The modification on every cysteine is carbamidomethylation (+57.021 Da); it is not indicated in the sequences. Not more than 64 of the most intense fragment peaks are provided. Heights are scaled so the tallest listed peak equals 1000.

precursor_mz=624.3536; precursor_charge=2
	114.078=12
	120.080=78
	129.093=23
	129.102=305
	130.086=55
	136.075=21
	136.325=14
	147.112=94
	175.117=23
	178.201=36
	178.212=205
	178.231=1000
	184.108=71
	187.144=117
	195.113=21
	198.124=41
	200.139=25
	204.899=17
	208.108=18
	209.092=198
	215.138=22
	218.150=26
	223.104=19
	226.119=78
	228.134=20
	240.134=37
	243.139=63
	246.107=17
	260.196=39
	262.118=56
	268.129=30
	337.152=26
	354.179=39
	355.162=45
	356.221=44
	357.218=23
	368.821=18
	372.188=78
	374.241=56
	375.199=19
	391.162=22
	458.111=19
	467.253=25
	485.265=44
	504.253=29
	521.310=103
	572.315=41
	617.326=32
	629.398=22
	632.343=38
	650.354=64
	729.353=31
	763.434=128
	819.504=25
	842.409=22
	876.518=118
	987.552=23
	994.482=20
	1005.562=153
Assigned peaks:
147.11	y1 +K
260.20	y2 +I
374.24	y3 +N
521.31	y4 +F
650.35	y5 +E
763.43	y6 +L
876.52	y7 +I
1005.56	y8 +E
372.19	b3 +NKE
485.27	b4 +I
129.10	y1-H2O
130.09	y1-NH3
357.22	y3-NH3
632.34	y5-H2O
987.55	y8-H2O
226.12	b2-NH3
354.18	b3-H2O
355.16	b3-NH3
467.25	b4-H2O
356.22	EIL internal
375.20	FNI internal
391.16	EFN internal
120.08	F immonium
Shortlist:
- NKEILEFNIK (0.99)
PTMs: none; Explained intensity: 41%; Cleavages seen: 8 of 9; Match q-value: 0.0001; Stretches of unproven order: N1-K2

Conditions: The sample is from Arabidopsis thaliana. Sample conditions: strain: Col-0; method: IP-MS, 140 min gradient, Orbitrap. Digestion enzyme: trypsin. Fragmentation was done with HCD.